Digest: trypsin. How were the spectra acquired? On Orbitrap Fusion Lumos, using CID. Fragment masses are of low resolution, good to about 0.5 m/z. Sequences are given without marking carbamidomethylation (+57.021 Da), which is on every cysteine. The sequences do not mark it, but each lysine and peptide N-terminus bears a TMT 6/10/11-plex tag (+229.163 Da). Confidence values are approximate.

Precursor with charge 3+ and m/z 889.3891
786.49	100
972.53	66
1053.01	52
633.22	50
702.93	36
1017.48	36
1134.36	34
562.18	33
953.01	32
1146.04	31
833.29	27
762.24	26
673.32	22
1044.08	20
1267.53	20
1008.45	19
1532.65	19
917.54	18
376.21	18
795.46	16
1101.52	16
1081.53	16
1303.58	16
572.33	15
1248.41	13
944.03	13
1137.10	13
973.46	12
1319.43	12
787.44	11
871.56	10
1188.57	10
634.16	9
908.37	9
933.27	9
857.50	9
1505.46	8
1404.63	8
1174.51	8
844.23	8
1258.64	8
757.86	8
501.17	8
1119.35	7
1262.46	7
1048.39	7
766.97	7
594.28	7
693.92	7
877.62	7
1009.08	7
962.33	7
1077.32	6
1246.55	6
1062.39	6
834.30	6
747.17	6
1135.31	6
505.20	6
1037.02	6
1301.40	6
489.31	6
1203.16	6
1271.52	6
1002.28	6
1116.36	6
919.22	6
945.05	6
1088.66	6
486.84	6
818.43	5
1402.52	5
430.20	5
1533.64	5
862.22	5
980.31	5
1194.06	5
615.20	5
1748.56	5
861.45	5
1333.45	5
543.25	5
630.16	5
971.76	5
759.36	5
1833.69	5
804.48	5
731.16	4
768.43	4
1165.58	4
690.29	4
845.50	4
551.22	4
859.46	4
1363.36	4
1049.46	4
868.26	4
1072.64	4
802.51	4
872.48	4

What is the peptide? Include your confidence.
1. DNLTLWT(fo)SDTQGDEAEAGEGGEN (probable, 85%)
2. DNLTLWTS(fo)DTQGDEAEAGEGGEN (outside chance, 5%)

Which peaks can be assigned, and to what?
y4 at 376.21, y5 at 505.20, y6 at 562.18, y7 at 633.22, y8 at 762.24, y9 at 833.29, y10 at 962.33, y11 at 1077.32, y12 at 1134.36, y13 at 1262.46, b3 at 572.33, b4 at 673.32, b6 at 972.53, b7 at 1101.52, b8 at 1188.57, b9 at 1303.58, b10 at 1404.63, b10^2+ at 702.93, b11 at 1532.65, b11^2+ at 766.97, b12^2+ at 795.46, b14 at 1833.69, b14^2+ at 917.54, b15^2+ at 953.01, b16^2+ at 1017.48, b17^2+ at 1053.01, b18^2+ at 1081.53, b19^2+ at 1146.04, b20^2+ at 1174.51, b21^2+ at 1203.16, b22^2+ at 1267.53, y7-H2O at 615.20, y12-H2O at 1116.36, b5-H2O at 768.43, b11-H2O^2+ at 757.86, b14-H2O^2+ at 908.37, b15-H2O^2+ at 944.03, b16-H2O^2+ at 1008.45, b17-H2O^2+ at 1044.08, b19-H2O^2+ at 1137.10, b20-H2O^2+ at 1165.58, b21-H2O^2+ at 1194.06, b22-H2O^2+ at 1258.64, b5 or b12-H2O^2+ at 786.49, y7 isotope at 634.16, y9 isotope at 834.30, b6 isotope at 973.46, y12 isotope at 1135.31, b11 isotope at 1533.64

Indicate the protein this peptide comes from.
14-3-3 protein zeta/delta (YWHAZ, P63104), residues 223 to 245.

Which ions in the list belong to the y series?
y4, y5, y6, y7, y8, y9, y10, y11, y12 and y13.

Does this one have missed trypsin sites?
None.

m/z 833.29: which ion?
The peak at m/z 833.29 comes from y9, that is, the last 9 residues (AEAGEGGEN), charge 1+.